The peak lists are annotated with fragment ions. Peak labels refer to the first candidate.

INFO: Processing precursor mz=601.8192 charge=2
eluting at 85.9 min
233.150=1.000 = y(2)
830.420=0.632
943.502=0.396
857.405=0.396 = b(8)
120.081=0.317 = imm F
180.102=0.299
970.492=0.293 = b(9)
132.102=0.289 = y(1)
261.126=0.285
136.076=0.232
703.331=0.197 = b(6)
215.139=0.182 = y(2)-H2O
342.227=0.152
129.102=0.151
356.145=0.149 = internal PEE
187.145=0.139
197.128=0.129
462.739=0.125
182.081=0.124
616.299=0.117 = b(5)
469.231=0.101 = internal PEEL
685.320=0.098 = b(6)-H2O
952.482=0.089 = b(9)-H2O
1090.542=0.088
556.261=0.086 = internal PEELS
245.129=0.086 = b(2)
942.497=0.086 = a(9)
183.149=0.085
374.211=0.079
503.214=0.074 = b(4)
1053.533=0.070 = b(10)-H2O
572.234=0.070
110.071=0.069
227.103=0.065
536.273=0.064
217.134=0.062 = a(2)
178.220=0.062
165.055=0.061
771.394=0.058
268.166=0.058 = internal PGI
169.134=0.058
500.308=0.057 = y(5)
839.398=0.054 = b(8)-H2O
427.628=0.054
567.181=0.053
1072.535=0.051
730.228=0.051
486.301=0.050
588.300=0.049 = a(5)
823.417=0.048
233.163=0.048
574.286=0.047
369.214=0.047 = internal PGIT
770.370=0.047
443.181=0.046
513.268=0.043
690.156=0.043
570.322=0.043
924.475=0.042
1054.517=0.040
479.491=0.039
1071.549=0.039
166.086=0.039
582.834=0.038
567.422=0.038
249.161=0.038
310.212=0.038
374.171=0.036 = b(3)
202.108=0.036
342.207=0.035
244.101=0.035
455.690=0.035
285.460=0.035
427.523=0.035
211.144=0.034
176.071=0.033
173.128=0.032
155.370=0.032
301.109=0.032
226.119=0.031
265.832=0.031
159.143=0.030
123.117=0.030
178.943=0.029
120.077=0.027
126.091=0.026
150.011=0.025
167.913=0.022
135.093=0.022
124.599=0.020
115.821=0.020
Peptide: FPEELSPGITL
P(correct): 99%
PTMs: none
Chemical formula: C56H87N11O18
Theoretical neutral mass: 1201.6231 Da
Error: +0.7 ppm
Share of listed intensity explained: 44%
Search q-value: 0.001
Protein: Iron-responsive element-binding protein 2 (IREB2, P48200)
Organism: Homo sapiens
Residues the ladder does not order: F1-P2, P7-G8

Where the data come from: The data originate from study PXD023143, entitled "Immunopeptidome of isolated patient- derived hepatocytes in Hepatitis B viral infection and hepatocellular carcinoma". The specimen is from Homo sapiens. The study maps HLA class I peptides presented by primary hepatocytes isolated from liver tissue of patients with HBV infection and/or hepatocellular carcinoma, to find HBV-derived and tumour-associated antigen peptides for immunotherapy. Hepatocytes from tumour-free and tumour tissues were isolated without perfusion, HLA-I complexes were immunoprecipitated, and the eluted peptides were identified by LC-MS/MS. The peptides went into the measurement without being digested by a protease. Instrument used: Orbitrap Fusion Lumos. Fragmentation used: HCD.